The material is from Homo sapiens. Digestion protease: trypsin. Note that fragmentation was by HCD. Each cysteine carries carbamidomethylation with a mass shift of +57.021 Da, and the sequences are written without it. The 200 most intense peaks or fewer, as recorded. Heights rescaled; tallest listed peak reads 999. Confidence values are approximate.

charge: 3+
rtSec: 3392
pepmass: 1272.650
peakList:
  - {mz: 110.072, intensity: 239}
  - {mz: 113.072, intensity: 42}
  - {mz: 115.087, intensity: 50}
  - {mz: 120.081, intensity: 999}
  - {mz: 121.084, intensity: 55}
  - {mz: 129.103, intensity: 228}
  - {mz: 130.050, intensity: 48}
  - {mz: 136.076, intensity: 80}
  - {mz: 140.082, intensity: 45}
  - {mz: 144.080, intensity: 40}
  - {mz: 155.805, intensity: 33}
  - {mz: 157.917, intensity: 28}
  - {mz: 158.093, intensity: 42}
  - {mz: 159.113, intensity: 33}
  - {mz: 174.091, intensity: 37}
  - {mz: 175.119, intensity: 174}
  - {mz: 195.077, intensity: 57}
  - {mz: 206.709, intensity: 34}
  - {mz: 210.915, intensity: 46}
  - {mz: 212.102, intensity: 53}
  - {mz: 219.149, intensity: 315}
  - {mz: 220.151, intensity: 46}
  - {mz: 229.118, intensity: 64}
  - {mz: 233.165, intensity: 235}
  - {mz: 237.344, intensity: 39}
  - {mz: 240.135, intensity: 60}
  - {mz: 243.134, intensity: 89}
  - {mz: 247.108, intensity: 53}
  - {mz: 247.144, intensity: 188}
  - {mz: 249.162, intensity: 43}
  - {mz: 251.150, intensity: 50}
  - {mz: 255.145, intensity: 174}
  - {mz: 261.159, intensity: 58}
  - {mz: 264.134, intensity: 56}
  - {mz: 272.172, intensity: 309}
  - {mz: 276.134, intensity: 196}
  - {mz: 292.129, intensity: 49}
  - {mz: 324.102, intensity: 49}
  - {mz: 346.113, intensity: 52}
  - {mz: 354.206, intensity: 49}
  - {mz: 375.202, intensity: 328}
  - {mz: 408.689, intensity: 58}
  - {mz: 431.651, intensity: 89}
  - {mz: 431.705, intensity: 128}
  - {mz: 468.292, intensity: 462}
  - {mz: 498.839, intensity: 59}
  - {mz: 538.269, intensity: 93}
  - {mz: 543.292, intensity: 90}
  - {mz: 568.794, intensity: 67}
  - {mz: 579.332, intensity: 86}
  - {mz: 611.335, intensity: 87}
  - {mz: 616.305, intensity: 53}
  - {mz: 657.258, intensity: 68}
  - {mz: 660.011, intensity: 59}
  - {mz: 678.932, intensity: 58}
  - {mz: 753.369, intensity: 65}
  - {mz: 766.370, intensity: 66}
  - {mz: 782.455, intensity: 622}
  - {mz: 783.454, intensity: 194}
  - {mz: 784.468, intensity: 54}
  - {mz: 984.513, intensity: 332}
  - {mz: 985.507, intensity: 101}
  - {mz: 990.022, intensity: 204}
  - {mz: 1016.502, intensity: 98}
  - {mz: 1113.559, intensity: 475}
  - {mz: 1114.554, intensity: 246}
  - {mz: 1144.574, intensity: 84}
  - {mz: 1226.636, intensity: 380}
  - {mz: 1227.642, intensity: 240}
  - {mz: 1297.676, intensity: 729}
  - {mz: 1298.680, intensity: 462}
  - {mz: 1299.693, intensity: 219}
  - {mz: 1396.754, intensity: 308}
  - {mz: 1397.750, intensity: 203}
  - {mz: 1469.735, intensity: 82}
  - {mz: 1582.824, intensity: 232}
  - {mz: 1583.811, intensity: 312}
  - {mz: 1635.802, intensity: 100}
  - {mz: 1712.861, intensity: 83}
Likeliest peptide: VFQYIDLHQDEFVQTLKEWVAIESDSVQPVPR
Probability correct: 99%
Modified residues: none
Chemical formula: C175H263N43O53
Theoretical neutral mass: 3814.9206 Da
Intensity explained: 75%
Backbone bonds with an ion: 15 of 31
Protein: Beta-Ala-His dipeptidase (CNDP1, Q96KN2)
Position in protein: 38-69
Observed mass: 3814.928 Da
Residues whose order the peaks leave open: V1-F2, I5-D6, L7-Q9, D10-E18, S24-D25, S26-Q28, P29-V30
Identified fragments: 175.119 y1, 272.172 y2, 468.292 y4, 782.455 y7, 984.513 y9, 1113.559 y10, 1226.636 y11, 1297.676 y12, 1396.754 y13, 1582.824 y14, 247.144 b2, 375.202 b3, 538.269 b4, 766.370 b6, 1144.574 b9, 158.093 y1-NH3, 255.145 y2-NH3, 579.332 y5-NH3, 1712.861 y29-NH3^2, 219.149 a2, 229.118 internal ID, 243.134 internal IE, 251.150 internal LH, 264.134 internal QY-CO, 276.134 internal FQ, 292.129 internal QY, 543.292 internal KEWV, 110.072 imm. H, 120.081 imm. F, 136.076 imm. Y, 121.084 imm. F iso1, 220.151 a2 iso1, 783.454 y7 iso1, 985.507 y9 iso1, 1114.554 y10 iso1, 1227.642 y11 iso1, 1298.680 y12 iso1, 1299.693 y12 iso2, 1397.750 y13 iso1